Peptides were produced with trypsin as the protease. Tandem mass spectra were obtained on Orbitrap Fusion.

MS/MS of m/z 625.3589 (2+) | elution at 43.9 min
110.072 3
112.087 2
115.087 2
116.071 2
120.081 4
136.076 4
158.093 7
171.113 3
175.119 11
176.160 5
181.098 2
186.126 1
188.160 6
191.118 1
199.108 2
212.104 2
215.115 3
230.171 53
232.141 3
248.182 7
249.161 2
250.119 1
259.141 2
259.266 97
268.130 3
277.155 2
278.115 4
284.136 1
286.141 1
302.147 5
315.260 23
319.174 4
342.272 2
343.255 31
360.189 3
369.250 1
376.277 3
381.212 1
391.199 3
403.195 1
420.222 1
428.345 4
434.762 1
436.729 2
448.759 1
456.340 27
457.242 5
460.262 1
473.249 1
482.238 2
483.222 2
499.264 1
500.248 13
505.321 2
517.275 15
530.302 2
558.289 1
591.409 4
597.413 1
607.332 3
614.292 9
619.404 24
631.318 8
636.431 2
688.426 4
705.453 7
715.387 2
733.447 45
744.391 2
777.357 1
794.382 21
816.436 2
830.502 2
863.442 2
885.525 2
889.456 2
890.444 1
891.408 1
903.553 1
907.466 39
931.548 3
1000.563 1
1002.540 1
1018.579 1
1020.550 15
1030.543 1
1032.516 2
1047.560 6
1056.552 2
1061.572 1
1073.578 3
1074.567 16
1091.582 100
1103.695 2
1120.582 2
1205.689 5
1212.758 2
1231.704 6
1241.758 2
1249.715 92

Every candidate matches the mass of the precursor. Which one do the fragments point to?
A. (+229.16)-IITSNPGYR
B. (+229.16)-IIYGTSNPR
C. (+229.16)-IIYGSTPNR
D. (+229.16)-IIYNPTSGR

(+229.16)-IIYNPTSGR, listed as D. b and y ions with a match: 5 for A, 8 for B, 7 for C and 16 for D.

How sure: 0.99
Peak assignments: 112.087 Imm-R-NH3; 136.076 Imm-Y; 158.093 y1-NH3; 175.119 y1; 215.115 y2-NH3; 230.171 tag ion; 232.141 y2; 259.141 y5++; 268.130 internal-PTS-H2O; 286.141 internal-PTS; 302.147 y3-NH3; 315.260 a1; 319.174 y3; 343.255 b1; 391.199 internal-IYN; 403.195 y4-NH3; 420.222 y4; 428.345 a2; 456.340 b2; 499.264 y5-H2O; 500.248 y5-NH3; 517.275 y5; 591.409 a3; 614.292 y6-NH3; 619.404 b3; 631.318 y6; 705.453 a4; 733.447 b4; 777.357 y7-NH3; 794.382 y7; 830.502 b5; 889.456 y8-H2O; 890.444 y8-NH3; 903.553 a6; 907.466 y8; 931.548 b6; 1000.563 b7-H2O; 1018.579 b7; 1249.715 precursor